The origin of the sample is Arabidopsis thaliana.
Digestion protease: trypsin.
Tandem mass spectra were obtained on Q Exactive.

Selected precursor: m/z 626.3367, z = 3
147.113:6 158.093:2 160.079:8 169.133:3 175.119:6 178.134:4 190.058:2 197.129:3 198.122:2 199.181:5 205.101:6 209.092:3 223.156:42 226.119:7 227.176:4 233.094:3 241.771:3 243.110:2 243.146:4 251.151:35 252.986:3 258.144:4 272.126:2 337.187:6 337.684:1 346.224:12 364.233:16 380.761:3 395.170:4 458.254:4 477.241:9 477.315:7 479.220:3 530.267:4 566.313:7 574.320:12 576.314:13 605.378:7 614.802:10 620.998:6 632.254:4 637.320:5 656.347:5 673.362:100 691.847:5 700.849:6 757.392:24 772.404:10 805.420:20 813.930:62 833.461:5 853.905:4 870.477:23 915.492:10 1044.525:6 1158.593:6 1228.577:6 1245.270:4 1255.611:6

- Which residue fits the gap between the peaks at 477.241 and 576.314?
  The residue matching the gap of 99.073 is valine (V), residue mass 99.068.

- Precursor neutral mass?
  1875.988 Da, which is the difference m/z − 1.00728 multiplied by 3.

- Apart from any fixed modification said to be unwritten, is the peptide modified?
  None to report.

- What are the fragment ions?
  {"175.119": "y1", "477.241": "y4", "576.314": "y5", "673.362": "y6", "337.187": "y6++", "915.492": "y8", "458.254": "y8++", "1158.593": "y10", "700.849": "y12++", "757.392": "y13++", "813.930": "y14++", "870.477": "y15++", "251.151": "b2", "364.233": "b3", "477.315": "b4", "605.378": "b5", "833.461": "b7", "158.093": "y1-NH3", "656.347": "y6-NH3", "1255.611": "y11-NH3", "691.847": "y12-H2O++", "805.420": "y14-NH3++", "346.224": "b3-H2O", "530.267": "b9-NH3++", "223.156": "a2", "169.133": "PV-CO internal", "197.129": "PV internal", "199.181": "II-CO internal", "227.176": "II internal", "243.110": "QN internal", "243.146": "NK internal"}

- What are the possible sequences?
  HIILQNNENKPVTNSR
Reliability: 0.99
Alternative assignments: none

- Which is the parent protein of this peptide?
  YTH domain-containing family protein (Q9LNG4), residues 430 to 445; it is shared, with other genes numbering 4.

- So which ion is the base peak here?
  At m/z 673.362 the ion is y6, which denotes the last 6 residues (PVTNSR), charge 1+.